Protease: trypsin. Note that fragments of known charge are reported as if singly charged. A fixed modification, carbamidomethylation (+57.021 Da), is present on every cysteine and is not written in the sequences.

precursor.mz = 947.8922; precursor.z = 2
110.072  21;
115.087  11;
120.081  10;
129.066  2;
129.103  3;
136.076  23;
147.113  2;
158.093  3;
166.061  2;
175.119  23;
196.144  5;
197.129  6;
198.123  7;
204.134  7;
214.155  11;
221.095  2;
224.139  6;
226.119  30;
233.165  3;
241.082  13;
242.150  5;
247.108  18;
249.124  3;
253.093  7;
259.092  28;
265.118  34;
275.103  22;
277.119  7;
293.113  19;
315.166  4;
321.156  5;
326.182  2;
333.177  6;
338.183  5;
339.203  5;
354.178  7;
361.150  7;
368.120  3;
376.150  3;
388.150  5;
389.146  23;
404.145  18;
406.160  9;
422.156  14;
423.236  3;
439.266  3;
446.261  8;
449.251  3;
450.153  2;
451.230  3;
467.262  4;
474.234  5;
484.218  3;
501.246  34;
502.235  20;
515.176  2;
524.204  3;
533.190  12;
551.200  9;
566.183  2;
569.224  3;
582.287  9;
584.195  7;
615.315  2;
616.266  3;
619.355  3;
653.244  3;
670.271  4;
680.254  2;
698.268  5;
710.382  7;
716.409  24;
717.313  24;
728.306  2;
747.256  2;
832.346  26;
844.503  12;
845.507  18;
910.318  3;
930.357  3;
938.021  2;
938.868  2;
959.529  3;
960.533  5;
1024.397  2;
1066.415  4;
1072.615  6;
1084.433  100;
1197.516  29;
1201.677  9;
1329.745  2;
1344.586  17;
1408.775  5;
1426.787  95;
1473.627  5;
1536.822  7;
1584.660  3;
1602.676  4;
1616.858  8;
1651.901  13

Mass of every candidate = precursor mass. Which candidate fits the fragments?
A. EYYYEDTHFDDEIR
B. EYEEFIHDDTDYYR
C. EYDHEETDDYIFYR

Candidate B. How many b and y ions match? 3 for A, 14 for B and 4 for C.

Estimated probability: 99%
Assignments: 110.072 immonium H | 120.081 immonium F | 136.076 immonium Y | 158.093 y_1-17 | 175.119 y_1 | 241.082 int EE-18 | 249.124 int EF-28 | 253.093 int HD | 259.092 int EE | 265.118 a_2 | 275.103 b_2-18 | 277.119 int EF | 293.113 b_2 | 321.156 y_2-17 | 338.183 y_2 | 368.120 int HDD | 388.150 int EEF-18 | 404.145 b_3-18 | 406.160 int EEF | 422.156 b_3 | 484.218 y_3-17 | 501.246 y_3 | 533.190 b_4-18 | 551.200 b_4 | 569.224 int YEEF | 670.271 a_5 | 680.254 b_5-18 | 698.268 b_5 | 717.313 y_5 | 728.306 y_11-18^2 | 832.346 y_6 | 1066.415 y_8-18 | 1084.433 y_8 | 1197.516 y_9 | 1344.586 y_10 | 1473.627 y_11 | 1584.660 y_12-18 | 1602.676 y_12